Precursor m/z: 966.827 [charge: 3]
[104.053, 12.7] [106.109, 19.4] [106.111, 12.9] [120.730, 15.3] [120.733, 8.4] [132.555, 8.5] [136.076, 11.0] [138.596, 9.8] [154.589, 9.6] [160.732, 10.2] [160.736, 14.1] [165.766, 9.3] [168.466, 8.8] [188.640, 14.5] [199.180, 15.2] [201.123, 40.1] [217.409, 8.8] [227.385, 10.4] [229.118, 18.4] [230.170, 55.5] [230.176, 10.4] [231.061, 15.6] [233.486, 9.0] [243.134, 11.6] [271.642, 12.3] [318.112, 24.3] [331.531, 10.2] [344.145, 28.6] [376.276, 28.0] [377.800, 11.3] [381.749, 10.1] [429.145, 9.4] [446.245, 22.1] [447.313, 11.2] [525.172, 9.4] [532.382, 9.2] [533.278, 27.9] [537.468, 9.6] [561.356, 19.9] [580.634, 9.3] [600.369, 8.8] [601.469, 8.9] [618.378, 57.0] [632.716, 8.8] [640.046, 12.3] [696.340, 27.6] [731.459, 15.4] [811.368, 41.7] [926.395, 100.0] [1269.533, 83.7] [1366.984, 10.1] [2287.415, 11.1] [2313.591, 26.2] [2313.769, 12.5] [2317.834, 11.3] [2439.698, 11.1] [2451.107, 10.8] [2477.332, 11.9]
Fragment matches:
ion	m/z
y1 +K[TMT6plex]	376.276
y1²⁺	188.640
y2 +A	447.313
y3 +N	561.356
y4 +G	618.378
y5 +I	731.459
b2 +[TMT6plex]-TD	446.245
b3 +S	533.278
b4 +Y	696.340
b5 +D	811.368
b6 +D	926.395
b9 +LDD	1269.533
y4-H2O	600.369
int(DL-CO)	201.123
int(DL)	229.118
int(DD)	231.061
int(LE)	243.134
int(MAD)	318.112
int(DDL)	344.145
immonium M	104.053
immonium Y	136.076
tag ion	230.170
First choice: [TMT6plex]-TDSYDDLDDLMADLELLIGNAK[TMT6plex]
Certainty: 99%
PTMs: a TMT 6/10/11-plex tag on the N-terminus and a TMT 6/10/11-plex tag on K22; Formula: C120[13C]8H206N26[15N]2O45S; Calculated monoisotopic mass: 2897.4622 Da; Share of listed intensity explained: 62%; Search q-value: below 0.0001; Residues the ladder does not order: T1-D2, L7-D9, L10-L17

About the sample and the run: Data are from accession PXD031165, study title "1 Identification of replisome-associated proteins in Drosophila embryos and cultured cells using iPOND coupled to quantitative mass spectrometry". The analysed material came from Drosophila melanogaster. Digestion was done with trypsin. Precursors were fragmented using HCD.